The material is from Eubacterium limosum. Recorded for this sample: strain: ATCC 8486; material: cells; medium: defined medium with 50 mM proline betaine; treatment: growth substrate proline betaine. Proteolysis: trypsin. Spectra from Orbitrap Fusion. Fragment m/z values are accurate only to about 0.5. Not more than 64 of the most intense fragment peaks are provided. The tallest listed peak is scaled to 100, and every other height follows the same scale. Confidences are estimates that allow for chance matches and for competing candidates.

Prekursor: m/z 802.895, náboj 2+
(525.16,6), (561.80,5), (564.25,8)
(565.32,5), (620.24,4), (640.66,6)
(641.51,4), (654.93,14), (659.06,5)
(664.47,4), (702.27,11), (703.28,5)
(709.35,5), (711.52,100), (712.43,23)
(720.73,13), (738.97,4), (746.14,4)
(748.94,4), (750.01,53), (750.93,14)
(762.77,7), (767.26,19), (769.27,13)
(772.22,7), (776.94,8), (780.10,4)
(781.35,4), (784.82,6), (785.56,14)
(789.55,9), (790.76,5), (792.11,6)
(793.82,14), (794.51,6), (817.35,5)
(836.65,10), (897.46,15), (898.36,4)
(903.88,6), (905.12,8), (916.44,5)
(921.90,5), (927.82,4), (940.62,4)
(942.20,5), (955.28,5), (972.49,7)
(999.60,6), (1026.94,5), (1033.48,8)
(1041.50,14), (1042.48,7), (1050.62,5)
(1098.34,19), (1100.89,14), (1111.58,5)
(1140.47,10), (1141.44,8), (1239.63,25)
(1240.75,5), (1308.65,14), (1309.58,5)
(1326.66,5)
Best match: FIEDTYQGSVVSIF
Est. probability: 99%
PTMs: none
Chemical formula: C75H109N15O24
Theoretical neutral mass: 1603.7770 Da
Matched intensity: 23%
Bond coverage: 6 of 13
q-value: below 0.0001
Neutral mass: 1603.775 Da
Marked peaks:
y5	564.25
y8	836.65
y9	999.60
b6	769.27
b7	897.46
b9	1041.50
b10	1140.47
b11	1239.63
b12-H2O	1308.65
parent-H2O^2	793.82
b7 isotope	898.36
b9 isotope	1042.48
b10 isotope	1141.44
b11 isotope	1240.75